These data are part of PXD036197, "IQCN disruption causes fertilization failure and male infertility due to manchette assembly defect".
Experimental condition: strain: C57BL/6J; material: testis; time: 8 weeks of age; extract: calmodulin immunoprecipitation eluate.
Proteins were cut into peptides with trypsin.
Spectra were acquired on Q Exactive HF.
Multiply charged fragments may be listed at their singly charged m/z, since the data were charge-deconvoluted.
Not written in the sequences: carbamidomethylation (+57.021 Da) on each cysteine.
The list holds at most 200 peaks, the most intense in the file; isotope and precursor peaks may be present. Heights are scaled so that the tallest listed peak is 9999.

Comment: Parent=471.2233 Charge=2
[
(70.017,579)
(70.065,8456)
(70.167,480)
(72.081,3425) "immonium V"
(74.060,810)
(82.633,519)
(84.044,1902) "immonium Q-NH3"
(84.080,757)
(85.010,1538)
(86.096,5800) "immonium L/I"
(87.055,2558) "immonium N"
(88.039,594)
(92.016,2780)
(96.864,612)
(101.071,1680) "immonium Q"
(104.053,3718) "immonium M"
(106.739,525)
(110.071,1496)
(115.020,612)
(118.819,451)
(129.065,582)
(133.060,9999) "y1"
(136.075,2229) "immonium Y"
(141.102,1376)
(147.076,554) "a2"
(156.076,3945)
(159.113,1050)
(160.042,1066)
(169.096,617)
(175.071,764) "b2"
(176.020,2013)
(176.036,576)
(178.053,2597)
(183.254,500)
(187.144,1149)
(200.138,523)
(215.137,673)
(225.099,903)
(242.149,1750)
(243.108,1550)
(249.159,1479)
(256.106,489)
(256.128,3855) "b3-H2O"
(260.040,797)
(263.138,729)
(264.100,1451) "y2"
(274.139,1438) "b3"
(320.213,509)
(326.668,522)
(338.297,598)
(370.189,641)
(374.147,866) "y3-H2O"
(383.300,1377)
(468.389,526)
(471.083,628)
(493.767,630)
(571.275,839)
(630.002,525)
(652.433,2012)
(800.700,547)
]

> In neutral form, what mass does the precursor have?
The m/z less the proton mass (1.00728), all multiplied by 2, is 940.432 Da.

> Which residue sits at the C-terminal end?
Asparagine (N).

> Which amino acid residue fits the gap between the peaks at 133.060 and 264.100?
Subtraction gives 131.040, which matches the residue mass of methionine (M) (131.040).

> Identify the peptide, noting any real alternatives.
SSVYLQMN
Est. probability: 90%
Could also be: nothing close

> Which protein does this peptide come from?
Ig heavy chain V-III region A4 (P01796), residues 79 to 86; it is shared, with other genes numbering 13.

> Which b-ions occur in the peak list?
b2 and b3.

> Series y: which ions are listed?
y1 and y2.

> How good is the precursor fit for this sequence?
Calculation gives m/z 471.2235, hence an error of -0.4 ppm.